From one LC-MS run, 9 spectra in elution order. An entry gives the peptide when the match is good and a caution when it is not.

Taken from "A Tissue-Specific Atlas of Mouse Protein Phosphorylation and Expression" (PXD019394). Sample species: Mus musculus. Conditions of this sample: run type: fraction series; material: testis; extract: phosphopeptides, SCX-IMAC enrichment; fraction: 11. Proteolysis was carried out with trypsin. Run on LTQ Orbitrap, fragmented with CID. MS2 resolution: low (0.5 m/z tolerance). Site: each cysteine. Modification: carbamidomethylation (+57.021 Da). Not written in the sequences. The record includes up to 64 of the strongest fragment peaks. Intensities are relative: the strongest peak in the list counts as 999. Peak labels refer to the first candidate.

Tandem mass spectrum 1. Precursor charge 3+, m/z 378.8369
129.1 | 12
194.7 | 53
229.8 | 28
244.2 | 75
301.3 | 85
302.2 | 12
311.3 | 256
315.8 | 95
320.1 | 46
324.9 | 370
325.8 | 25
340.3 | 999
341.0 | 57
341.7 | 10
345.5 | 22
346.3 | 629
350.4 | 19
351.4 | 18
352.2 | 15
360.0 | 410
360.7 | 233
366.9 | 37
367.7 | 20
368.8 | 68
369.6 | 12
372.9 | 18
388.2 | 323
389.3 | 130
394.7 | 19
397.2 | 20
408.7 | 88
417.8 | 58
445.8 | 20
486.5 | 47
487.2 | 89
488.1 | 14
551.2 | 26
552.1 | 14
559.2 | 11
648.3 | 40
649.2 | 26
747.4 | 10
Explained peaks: {"y4^2": 194.7, "y3": 301.3, "y6-18^2": 315.8, "b2": 320.1, "y6^2": 324.9, "precursor-98^3": 346.3, "b6-98^2": 368.8, "y4": 388.2, "y7^2 or b6-18^2": 408.7, "b6^2": 417.8, "b3": 487.2, "b3+i": 488.1, "y5": 551.2, "y6": 648.3}
Matches:
1. YRS(+79.97)PYSGPK, near certain

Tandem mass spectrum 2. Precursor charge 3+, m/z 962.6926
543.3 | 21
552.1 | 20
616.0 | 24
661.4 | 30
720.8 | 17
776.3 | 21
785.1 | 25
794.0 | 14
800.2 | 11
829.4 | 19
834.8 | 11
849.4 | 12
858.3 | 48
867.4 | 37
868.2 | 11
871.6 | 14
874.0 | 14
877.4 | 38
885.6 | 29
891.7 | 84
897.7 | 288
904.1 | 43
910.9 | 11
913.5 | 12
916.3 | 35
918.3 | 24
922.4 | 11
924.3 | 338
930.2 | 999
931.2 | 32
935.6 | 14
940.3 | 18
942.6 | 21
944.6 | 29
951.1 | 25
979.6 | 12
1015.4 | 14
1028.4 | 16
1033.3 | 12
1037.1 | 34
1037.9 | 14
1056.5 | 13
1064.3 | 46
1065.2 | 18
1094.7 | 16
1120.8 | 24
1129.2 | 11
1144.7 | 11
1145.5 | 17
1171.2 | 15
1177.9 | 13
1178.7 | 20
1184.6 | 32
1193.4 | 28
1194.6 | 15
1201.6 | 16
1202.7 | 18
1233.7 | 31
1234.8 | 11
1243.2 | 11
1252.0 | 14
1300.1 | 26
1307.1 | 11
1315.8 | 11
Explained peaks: {"y4-17": 543.3, "y10-98^2": 616.0, "y5": 661.4, "y6": 776.3, "y13^2": 858.3, "b15-18^2": 918.3, "precursor-98^3": 930.2, "b16-98^2": 942.6, "y16^2": 1037.1, "b18-98^2": 1064.3, "y19-98^2": 1193.4}
Matches:
1. ASEDES(+79.97)DLEDEEEKS(+79.97)QEDTEQKR, very likely
2. AS(+79.97)EDESDLEDEEEKS(+79.97)QEDTEQKR, long shot

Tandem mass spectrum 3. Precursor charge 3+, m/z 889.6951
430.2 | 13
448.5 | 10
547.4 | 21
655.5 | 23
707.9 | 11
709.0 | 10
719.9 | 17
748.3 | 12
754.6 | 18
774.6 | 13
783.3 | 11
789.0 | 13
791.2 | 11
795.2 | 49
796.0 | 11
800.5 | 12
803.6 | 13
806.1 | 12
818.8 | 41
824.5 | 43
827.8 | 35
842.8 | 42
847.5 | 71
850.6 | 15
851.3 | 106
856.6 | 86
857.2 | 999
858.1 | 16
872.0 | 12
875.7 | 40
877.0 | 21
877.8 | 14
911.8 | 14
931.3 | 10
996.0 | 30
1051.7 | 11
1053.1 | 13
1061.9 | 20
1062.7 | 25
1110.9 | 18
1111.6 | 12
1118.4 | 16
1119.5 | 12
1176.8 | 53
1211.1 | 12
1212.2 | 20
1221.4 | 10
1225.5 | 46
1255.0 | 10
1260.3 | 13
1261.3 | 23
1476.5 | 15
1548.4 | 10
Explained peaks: {"y10^2": 547.4, "y12^2": 655.5, "y15-98^2": 818.8, "y22^3": 827.8, "y16-98^2": 847.5, "precursor-98^3": 857.2, "y18^2": 996.0, "b22-98^2": 1176.8, "b22^2": 1225.5, "b23^2": 1261.3}
Matches:
1. GEMETEAKGES(+79.97)ESEAKGEMETEAK, very likely
2. GEMETEAKGESES(+79.97)EAKGEMETEAK, long shot

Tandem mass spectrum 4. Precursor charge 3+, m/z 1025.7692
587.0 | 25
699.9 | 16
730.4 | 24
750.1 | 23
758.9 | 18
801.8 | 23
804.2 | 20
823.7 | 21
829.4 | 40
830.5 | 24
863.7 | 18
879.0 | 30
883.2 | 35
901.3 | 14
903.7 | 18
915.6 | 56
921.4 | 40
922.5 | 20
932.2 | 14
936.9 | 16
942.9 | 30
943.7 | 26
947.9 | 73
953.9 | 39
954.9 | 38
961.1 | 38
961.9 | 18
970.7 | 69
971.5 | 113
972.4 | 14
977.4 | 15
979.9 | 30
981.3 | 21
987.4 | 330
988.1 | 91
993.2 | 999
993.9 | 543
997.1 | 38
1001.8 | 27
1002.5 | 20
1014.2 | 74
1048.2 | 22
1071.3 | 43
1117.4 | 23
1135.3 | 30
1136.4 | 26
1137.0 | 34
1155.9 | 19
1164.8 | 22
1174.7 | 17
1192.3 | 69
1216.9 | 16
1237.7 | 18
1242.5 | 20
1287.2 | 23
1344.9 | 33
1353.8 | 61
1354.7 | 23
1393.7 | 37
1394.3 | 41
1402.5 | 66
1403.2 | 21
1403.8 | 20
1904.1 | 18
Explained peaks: {"y10^2": 587.0, "y6": 730.4, "b7": 804.2, "y14^2": 823.7, "y7": 829.4, "y7+i": 830.5, "y23^3": 915.6, "y24^3": 953.9, "precursor-98^3": 993.2, "b10-18": 1117.4, "b10": 1135.3, "b10+i": 1136.4, "b24-98^2": 1353.8, "b24-18^2": 1393.7}
Matches:
1. TDDSQEKTDDS(+79.97)QETQDSQKVELSEPR, likely
2. TDDSQEKT(+79.97)DDSQETQDSQKVELSEPR, long shot
3. TDDSQEKTDDSQET(+79.97)QDSQKVELSEPR, long shot

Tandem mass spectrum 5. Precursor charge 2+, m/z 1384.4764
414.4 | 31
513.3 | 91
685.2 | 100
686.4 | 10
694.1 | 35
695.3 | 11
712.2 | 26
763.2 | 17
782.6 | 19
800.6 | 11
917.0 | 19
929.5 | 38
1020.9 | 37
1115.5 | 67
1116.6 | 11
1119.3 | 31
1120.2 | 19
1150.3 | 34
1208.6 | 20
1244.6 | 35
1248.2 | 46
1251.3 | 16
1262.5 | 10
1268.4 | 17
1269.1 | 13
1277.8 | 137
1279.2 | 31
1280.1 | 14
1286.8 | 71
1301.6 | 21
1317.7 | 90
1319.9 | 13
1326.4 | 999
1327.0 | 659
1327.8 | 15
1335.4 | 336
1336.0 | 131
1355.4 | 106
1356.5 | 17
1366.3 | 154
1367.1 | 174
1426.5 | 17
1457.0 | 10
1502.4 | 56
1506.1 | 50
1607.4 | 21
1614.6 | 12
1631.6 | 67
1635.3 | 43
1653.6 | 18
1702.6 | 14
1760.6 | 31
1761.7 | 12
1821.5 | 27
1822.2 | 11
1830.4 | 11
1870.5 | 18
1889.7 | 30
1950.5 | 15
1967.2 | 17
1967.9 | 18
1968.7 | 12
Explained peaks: {"y4": 414.4, "y5": 513.3, "y7": 685.2, "y7+i": 686.4, "b5-18": 694.1, "b5-18+i": 695.3, "b5": 712.2, "y9": 929.5, "y11": 1115.5, "y11+i": 1116.6, "b8-18": 1119.3, "b8-18+i": 1120.2, "y12": 1244.6, "b9-18": 1248.2, "precursor-98^2": 1335.4, "y13-18": 1355.4, "y13-18+i": 1356.5, "b11-98": 1426.5, "y14": 1502.4, "y15": 1631.6, "b12-18": 1635.3, "y16": 1760.6, "y16+i": 1761.7, "b14-18": 1821.5, "b15-98": 1870.5, "y17": 1889.7}
Matches:
1. EHY(+79.97)SDS(+79.97)EEEEEEGEEDGDVAPAR, toss-up
2. EHYS(+79.97)DS(+79.97)EEEEEEGEEDGDVAPAR, toss-up
3. EHY(+79.97)S(+79.97)DSEEEEEEGEEDGDVAPAR, long shot

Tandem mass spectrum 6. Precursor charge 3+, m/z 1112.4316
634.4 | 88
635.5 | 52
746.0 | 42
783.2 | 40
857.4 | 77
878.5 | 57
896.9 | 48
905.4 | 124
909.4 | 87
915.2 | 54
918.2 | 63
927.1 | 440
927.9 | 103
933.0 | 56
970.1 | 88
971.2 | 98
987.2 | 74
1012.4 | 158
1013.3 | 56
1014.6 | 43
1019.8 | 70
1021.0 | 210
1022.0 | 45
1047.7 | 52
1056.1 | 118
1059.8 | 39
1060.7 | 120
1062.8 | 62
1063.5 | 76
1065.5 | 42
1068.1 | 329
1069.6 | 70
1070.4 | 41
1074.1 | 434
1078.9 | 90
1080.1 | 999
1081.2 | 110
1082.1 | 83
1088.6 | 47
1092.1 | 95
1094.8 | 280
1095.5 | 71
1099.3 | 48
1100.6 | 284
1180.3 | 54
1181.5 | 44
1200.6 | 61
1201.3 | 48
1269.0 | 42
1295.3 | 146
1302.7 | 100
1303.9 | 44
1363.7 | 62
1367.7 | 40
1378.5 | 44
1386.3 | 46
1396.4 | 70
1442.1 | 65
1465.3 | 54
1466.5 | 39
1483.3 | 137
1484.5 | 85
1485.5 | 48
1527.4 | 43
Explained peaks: {"y6": 634.4, "y7-18": 783.2, "b17^2": 905.4, "y8": 915.2, "y17^2": 927.1, "y18^2": 970.1, "y9": 1012.4, "y9+i": 1013.3, "y19^2": 1021.0, "b19^2": 1068.1, "precursor-98^3": 1080.1, "y10": 1099.3, "b10": 1180.3, "b10+i": 1181.5, "b11": 1295.3, "b24-98^2": 1302.7, "b12": 1396.4, "b13-18": 1465.3, "b13-18+i": 1466.5, "b13 or y27-18^2": 1483.3}
Matches:
1. HKSGS(+79.97)MEEDVDTSPGGDYYTSPNS(+79.97)PTSSSR, long shot
2. HKS(+79.97)GSMEEDVDTSPGGDYYTSPNS(+79.97)PTSSSR, long shot

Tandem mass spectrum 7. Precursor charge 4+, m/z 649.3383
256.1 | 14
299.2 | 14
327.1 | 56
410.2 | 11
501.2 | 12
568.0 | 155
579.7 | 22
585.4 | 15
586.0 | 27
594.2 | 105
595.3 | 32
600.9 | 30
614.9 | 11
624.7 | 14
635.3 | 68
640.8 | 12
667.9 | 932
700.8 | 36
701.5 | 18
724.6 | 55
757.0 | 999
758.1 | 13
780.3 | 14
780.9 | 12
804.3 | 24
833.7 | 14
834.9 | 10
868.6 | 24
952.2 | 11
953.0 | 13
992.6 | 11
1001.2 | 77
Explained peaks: {"b4": 327.1, "y9-98^2": 568.0, "b7": 594.2, "y18^3": 667.9, "y19^3": 700.8, "y20^3": 724.6, "y21^3": 757.0, "y23^3": 804.3, "y15^2": 868.6}
Matches:
1. ALAAPAVPPAPGPPGPRS(+79.97)PQREPQR, very likely

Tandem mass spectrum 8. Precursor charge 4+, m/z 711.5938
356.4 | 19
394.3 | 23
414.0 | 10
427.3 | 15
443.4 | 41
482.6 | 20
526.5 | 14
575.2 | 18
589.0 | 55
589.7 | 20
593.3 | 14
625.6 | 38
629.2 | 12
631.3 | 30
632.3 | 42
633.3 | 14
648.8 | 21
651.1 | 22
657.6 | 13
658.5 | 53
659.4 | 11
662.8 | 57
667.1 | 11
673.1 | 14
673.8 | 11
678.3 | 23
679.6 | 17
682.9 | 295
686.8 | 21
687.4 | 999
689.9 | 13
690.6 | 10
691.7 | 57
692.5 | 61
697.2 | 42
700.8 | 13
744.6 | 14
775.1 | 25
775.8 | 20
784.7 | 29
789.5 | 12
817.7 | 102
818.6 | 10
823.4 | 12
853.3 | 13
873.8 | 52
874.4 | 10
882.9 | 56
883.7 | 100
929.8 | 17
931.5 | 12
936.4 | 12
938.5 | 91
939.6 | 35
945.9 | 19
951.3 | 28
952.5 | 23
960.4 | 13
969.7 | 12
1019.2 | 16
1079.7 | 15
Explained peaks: {"b4": 394.3, "y4": 443.4, "precursor-98^4": 687.4, "y22^3": 817.7, "y16^2": 882.9}
Matches:
1. KPPAPPS(+79.97)PVQSQS(+79.97)PSTNWSPAVPAKK, toss-up
2. KPPAPPS(+79.97)PVQSQSPSTNWS(+79.97)PAVPAKK, long shot
3. KPPAPPS(+79.97)PVQS(+79.97)QSPSTNWSPAVPAKK, long shot

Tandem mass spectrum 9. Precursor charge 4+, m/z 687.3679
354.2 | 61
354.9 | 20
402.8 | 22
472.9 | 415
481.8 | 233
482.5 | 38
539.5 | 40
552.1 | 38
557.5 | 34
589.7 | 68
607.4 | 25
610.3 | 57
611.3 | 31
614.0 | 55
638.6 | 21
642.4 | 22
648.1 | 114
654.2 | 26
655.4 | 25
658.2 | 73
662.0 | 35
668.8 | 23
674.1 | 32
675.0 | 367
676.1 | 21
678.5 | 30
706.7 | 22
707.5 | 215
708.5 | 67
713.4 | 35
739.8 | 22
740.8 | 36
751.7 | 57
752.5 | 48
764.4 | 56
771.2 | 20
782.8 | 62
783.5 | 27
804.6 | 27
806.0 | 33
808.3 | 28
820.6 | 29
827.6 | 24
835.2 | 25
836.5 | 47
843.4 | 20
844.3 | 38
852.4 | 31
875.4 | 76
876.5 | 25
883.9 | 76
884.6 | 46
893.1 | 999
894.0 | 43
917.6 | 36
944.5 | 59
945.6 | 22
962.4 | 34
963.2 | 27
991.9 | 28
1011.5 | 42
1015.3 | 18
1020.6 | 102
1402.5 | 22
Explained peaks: {"y9^2": 481.8, "b6-98": 607.4, "y5": 610.3, "b19-98^3": 648.1, "b19-18^3 or b19-17^3": 675.0, "y6": 707.5, "y6+i": 708.5, "y7": 764.4, "b15^2": 836.5, "b16^2": 893.1, "y9": 962.4, "b19^2": 1020.6}
Matches:
1. SKS(+79.97)PPKVPIVIQDDSLPTGPPPQIR, toss-up
2. S(+79.97)KSPPKVPIVIQDDSLPTGPPPQIR, long shot